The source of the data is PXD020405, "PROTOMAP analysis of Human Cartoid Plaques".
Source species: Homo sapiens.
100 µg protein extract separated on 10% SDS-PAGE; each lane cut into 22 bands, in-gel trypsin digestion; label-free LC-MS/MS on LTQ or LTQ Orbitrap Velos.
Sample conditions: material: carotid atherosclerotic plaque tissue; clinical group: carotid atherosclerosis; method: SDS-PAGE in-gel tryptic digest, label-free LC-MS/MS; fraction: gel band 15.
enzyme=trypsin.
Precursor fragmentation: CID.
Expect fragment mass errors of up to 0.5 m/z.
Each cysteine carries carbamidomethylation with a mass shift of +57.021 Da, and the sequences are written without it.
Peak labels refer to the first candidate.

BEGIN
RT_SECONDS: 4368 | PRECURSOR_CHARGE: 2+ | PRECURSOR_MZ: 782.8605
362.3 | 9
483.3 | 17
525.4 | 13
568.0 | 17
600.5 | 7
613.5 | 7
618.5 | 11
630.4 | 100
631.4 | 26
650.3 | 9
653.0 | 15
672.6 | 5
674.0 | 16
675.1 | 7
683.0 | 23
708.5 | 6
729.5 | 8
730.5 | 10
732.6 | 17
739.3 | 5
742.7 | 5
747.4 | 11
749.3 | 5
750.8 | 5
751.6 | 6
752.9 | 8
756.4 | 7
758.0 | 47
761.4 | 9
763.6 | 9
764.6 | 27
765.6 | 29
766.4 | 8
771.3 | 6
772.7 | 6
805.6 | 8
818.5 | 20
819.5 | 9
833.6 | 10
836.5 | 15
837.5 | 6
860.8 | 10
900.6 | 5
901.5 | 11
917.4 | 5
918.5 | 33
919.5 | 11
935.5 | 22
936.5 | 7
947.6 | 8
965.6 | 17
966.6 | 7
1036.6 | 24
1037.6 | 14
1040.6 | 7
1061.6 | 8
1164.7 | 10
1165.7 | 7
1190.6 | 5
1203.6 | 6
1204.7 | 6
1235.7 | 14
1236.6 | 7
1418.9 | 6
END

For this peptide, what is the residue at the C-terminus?
Lysine, K.

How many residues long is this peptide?
Its length is 14 residues.

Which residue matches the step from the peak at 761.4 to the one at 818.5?
Gap 57.1: glycine (G), residue mass 57.0.

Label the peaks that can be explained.
y6 630.4, y7 761.4, y8 818.5, y9 947.6, y10 1061.6, y11 1190.6, y12++ 653.0, b5 618.5, b6 747.4, b8 935.5, y6-NH3 613.5, b5-H2O 600.5, b6-H2O 729.5, b6-NH3 730.5, b8-H2O 917.4, b8-NH3 918.5, y6 isotope 631.4, y8 isotope 819.5, b8-NH3 isotope 919.5, b8 isotope 936.5

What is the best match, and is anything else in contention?
LFNENEGMPSNQGK
Certainty: 0.90

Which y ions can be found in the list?
y6, y7, y8, y9, y10, y11 and y12.

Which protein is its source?
Transcription elongation factor A protein-like 2 (TCEAL2, Q9H3H9), residues 4 to 17.

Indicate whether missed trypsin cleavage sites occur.
No site was missed.

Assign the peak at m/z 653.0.
You are looking at y12++ at m/z 653.0, which corresponds to the last 12 residues (NENEGMPSNQGK), charge 2+.